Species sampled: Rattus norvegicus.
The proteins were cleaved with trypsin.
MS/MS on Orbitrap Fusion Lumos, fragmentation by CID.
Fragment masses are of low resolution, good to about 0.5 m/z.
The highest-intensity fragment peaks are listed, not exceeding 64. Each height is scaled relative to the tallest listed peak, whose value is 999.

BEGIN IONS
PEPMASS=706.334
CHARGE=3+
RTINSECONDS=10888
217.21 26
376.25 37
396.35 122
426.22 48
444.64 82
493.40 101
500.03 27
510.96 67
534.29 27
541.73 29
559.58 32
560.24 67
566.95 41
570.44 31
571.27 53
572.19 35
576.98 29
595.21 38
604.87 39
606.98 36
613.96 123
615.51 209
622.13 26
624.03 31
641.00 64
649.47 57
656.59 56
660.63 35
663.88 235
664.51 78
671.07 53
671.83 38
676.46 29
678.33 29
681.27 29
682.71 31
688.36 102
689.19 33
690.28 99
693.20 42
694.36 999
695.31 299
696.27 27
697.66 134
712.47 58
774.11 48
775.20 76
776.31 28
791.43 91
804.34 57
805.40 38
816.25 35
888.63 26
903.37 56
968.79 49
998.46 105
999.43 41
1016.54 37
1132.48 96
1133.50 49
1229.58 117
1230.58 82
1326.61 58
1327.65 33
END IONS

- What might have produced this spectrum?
  [TMT6plex]-SYDVPPPPMEPDHPFY (prob. 99%)

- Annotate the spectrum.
  y3 (426.22), y5 (678.33), y9 (1132.48), y9 2+ (566.95), y10 (1229.58), y10 2+ (615.51), y11 (1326.61), y11 2+ (663.88), y12 2+ (712.47), b3 (595.21), b4 (694.36), b5 (791.43), b5 2+ (396.35), b7 2+ (493.40), b4 13C (695.31), y9 13C (1133.50), y10 13C (1230.58), y11 13C (1327.65)

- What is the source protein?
  Phosphoglycerate mutase 1 (Pgam1, P25113), residues 118 to 133.

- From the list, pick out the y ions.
  y3, y5, y9, y10, y11 and y12.

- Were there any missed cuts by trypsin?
  None were missed.

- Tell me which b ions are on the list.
  b3, b4, b5 and b7.